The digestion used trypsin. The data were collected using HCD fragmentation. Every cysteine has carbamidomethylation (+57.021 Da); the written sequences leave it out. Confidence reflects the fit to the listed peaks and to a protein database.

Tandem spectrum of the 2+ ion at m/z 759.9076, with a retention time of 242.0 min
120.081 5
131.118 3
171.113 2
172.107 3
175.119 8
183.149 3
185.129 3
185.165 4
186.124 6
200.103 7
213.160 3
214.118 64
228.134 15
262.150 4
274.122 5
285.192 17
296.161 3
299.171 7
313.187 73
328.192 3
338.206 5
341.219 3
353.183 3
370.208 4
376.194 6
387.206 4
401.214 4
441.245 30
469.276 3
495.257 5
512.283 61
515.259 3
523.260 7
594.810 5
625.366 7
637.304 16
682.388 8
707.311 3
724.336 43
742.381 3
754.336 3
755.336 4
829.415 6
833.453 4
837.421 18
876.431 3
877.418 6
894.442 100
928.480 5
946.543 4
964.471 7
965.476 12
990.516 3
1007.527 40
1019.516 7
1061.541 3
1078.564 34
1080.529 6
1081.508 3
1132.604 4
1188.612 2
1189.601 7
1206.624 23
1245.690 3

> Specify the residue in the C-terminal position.
That is arginine (R).

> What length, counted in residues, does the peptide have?
A total of 14 residues.

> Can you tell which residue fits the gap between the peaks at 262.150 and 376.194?
gap=114.044; residue=asparagine (N); residue mass=114.043

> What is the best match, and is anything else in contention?
[+43.0058]-GLVQALGLSNFNSR
Probability correct: 99%

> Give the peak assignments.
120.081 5 imm. F
131.118 3 ?
171.113 2 int(LG)
172.107 3 int(QA-CO)
175.119 8 y1
183.149 3 ?
185.129 3 int(AL)
185.165 4 int(LV-CO)
186.124 6 a2
200.103 7 int(QA)
213.160 3 int(LV)
214.118 64 b2
228.134 15 int(VQ)
262.150 4 y2
274.122 5 ?
285.192 17 a3
296.161 3 ?
299.171 7 int(VQA)
313.187 73 b3
328.192 3 ?
338.206 5 ?
341.219 3 int(LVQ)
353.183 3 ?
370.208 4 int(QALG)
376.194 6 y3
387.206 4 ?
401.214 4 ?
441.245 30 b4
469.276 3 ?
495.257 5 b5-NH3
512.283 61 b5
515.259 3 ?
523.260 7 y4
594.810 5 y11-H2O(2+)
625.366 7 b6
637.304 16 y5
682.388 8 b7
707.311 3 y6-NH3
724.336 43 y6
742.381 3 ?
754.336 3 ?
755.336 4 ?
829.415 6 ?
833.453 4 ?
837.421 18 y7
876.431 3 y8-H2O
877.418 6 y8-NH3
894.442 100 y8
928.480 5 ?
946.543 4 ?
964.471 7 ?
965.476 12 ?
990.516 3 ?
1007.527 40 y9
1019.516 7 ?
1061.541 3 y10-NH3
1078.564 34 y10
1080.529 6 ?
1081.508 3 ?
1132.604 4 ?
1188.612 2 y11-H2O
1189.601 7 y11-NH3
1206.624 23 y11
1245.690 3 ?